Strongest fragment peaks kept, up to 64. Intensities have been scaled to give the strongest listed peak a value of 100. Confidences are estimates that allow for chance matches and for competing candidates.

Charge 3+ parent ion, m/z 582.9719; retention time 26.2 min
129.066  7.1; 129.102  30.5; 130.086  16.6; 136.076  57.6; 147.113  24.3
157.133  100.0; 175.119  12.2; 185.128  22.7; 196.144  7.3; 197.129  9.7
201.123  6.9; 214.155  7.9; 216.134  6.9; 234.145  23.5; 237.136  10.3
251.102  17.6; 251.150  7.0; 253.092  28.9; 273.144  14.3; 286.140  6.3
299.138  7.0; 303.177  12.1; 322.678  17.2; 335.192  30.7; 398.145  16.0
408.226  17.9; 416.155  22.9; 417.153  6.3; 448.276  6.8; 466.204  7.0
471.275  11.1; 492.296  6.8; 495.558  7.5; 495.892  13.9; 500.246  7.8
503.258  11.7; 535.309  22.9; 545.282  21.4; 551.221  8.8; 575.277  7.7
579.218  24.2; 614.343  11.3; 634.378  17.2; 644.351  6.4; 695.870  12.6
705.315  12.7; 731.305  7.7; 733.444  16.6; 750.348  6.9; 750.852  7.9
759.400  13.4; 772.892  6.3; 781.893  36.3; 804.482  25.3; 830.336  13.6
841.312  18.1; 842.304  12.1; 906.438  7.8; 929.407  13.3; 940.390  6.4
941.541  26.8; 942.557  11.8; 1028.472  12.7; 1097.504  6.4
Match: ALGDYSAQHAVVSITSK (0.99)
Elemental formula: C76H123N21O26
Calculated monoisotopic mass: 1745.8948 Da
Mass error: -0.5 ppm
Matched intensity: 54%
Bonds covered: 12 of 16
Protein: Apolipophorins (apolpp, Q9V496)
Residues: 1648-1664
Measured neutral mass: 1745.894 Da
Cleavage: one end was not made by the enzyme
What each peak is: 147.113: y1, 234.145: y2, 335.192: y3, 448.276: y4, 535.309: y5, 634.378: y6, 733.444: y7, 804.482: y8, 941.541: y9, 471.275: y9++, 614.343: y12++, 695.870: y13++, 781.893: y15++, 185.128: b2, 129.102: y1-H2O, 130.086: y1-NH3, 216.134: y2-H2O, 772.892: y15-H2O++, 157.133: a2, 214.155: a3, 201.123: int SI, 251.102: int YS, 286.140: int LGD, 136.076: Y immonium

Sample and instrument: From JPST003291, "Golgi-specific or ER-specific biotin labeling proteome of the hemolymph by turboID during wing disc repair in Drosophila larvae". Sample organism: Drosophila melanogaster. The sample: material: larval hemolymph; genotype: fat body Mgat2-V5-TurboID (Golgi-targeted); treatment: wing disc ablation. The proteins underwent trypsin digestion. Fragmentation by HCD; spectra measured on Q Exactive.